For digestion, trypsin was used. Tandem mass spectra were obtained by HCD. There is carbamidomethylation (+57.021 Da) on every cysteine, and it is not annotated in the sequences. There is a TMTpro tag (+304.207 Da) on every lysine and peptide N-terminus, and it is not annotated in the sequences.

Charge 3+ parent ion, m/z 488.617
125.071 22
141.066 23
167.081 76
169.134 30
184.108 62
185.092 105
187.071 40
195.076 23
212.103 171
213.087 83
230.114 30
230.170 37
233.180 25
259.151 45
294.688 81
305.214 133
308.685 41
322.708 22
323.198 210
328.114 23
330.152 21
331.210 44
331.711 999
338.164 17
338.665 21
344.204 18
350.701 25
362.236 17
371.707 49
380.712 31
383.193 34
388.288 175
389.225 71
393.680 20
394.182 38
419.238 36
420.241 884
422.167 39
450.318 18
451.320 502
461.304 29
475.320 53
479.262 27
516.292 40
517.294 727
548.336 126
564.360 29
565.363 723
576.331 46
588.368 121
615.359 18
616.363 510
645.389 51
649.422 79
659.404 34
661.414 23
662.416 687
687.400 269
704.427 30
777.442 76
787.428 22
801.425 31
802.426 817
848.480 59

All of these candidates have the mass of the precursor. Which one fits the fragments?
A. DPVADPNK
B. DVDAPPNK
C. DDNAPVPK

The answer is A. Per candidate, the matched b and y ions number 12 for A, 6 for B and 2 for C.

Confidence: very high
What each peak is:
m/z 184.108: internal PN-28
m/z 185.092: internal DP-28
m/z 187.071: internal AD
m/z 212.103: internal PN
m/z 213.087: internal DP
m/z 305.214: tag ion
m/z 323.198: y3-17^2
m/z 331.711: y3^2
m/z 380.712: y4-17^2
m/z 383.193: internal PVAD
m/z 389.225: y4^2
m/z 420.241: b1
m/z 451.320: y1
m/z 517.294: b2
m/z 548.336: y2-17
m/z 565.363: y2
m/z 588.368: a3
m/z 616.363: b3
m/z 645.389: y3-17
m/z 659.404: a4
m/z 662.416: y3
m/z 687.400: b4
m/z 777.442: y4
m/z 802.426: b5
m/z 848.480: y5